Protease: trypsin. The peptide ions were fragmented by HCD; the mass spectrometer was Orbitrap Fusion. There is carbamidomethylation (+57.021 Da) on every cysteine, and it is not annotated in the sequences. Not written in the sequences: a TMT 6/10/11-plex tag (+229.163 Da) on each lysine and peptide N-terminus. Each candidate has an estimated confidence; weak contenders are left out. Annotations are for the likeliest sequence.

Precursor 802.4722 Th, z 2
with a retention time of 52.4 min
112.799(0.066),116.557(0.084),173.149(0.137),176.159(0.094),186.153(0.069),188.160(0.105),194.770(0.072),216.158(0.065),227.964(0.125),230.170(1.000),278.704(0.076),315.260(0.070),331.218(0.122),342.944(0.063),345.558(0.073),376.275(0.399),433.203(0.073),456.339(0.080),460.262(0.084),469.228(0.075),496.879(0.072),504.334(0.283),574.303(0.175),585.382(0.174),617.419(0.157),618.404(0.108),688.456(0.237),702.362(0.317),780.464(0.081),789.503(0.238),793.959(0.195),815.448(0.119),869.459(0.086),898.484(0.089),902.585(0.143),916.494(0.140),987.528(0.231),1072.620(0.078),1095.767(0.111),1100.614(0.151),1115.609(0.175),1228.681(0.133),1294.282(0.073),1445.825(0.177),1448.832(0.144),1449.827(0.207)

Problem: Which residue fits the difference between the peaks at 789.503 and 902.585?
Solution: The spacing of 113.082 matches leucine or isoleucine (L/I), whose residue mass is 113.084.

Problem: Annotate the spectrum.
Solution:
230.170  cleaved tag
331.218  b1
376.275  y1
460.262  b2
504.334  y2
574.303  b3
617.419  y3
688.456  y4
702.362  b4
789.503  y5
793.959  precursor-17(2+)
815.448  b5
898.484  b6-18
902.585  y6
916.494  b6
987.528  b7
1072.620  a8
1100.614  b8
1228.681  b9

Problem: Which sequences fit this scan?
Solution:
1. TENQLTAIQK (almost certain, 99%)

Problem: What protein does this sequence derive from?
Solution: LP02603p (Dmel\CG15818, Q9VM16), residues 136 to 145.

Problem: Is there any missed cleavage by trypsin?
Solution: The peptide contains none.